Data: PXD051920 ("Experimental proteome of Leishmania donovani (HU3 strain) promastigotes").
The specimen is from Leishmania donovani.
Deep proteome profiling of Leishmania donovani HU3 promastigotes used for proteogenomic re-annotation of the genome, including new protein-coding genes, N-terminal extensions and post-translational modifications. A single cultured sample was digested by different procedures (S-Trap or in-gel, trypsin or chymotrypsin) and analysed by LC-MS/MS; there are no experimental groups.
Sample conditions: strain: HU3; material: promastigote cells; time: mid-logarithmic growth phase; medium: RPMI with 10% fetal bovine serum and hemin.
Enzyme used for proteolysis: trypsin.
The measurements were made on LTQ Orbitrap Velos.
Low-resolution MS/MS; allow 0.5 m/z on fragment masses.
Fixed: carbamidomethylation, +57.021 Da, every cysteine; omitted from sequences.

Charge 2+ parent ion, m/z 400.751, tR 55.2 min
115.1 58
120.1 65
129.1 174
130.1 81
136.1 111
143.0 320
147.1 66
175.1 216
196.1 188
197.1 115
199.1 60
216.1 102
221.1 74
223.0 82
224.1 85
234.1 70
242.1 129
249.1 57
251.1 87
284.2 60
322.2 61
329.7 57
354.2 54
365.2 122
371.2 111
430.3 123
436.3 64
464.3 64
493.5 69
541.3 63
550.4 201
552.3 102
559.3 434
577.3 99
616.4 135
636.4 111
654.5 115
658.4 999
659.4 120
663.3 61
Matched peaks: [(115.1, "a2"), (129.1, "y1-H2O"), (143.0, "b2"), (147.1, "y1"), (224.1, "b3-H2O"), (242.1, "b3"), (329.7, "y6++"), (354.2, "b4-NH3"), (365.2, "y7++"), (371.2, "b4"), (430.3, "y4"), (559.3, "y5"), (636.4, "b7-H2O"), (654.5, "b7"), (658.4, "y6"), (659.4, "y6 13C")]
Rank 1: AAVEAVLK 99%
Modified residues: none | Molecular formula: C36H65N9O11 | Monoisotopic mass: 799.4804 Da | Bond coverage: 5 of 7 | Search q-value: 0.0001 | Precursor neutral mass: 799.487 Da | Residues the ladder does not order: A5-L7